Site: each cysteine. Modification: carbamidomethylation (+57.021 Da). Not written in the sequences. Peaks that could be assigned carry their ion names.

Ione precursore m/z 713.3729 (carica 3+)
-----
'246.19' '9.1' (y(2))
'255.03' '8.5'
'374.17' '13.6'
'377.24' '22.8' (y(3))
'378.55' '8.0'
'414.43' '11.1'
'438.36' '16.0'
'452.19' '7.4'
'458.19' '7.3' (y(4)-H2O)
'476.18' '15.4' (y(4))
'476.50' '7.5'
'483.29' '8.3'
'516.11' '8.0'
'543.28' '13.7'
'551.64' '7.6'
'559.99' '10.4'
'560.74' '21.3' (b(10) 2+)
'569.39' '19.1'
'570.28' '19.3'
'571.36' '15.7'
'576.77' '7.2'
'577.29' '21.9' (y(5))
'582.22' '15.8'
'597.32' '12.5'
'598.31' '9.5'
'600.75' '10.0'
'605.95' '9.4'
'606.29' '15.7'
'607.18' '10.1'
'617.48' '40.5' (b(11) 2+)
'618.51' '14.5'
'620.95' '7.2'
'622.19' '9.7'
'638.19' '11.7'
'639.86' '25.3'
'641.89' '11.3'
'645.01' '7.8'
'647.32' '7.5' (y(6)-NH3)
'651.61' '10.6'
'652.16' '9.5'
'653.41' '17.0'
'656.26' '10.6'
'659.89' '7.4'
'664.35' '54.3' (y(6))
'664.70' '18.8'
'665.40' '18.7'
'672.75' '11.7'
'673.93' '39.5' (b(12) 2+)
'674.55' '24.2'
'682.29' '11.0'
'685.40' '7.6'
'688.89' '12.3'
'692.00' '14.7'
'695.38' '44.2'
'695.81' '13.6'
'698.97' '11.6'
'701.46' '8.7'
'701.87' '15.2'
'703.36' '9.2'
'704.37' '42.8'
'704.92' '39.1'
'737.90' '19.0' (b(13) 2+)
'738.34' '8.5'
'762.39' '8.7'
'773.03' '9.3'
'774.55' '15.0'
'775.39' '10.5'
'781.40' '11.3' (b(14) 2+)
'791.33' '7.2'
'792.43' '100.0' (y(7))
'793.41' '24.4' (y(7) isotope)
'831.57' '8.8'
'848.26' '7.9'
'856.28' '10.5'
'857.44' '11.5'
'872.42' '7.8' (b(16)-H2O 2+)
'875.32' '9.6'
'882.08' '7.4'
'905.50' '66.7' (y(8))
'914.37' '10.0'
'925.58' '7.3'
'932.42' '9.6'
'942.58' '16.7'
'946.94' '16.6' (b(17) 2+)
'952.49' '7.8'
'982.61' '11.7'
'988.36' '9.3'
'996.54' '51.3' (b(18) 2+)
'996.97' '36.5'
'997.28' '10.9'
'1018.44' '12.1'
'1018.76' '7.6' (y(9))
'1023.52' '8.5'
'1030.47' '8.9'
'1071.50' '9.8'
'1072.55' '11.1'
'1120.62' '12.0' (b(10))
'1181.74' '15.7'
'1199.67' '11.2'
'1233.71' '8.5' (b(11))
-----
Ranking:
- YSDLKQENAALLQSTVMVK, very strong, 99%
Theoretical neutral mass: 2137.1089 Da; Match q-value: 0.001; Organism: Prymnesium parvum; Order not fixed by the main ion series: Y1-A10

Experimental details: The specimen is from Prymnesium parvum. The sample: strain: 12B1; material: lyophilized cell pellet; extract: tryptic peptides (urea/SDS lysate). Proteins were proteolysed with trypsin. Setup: Orbitrap Fusion, CID. Fragment masses are of low resolution, good to about 0.5 m/z.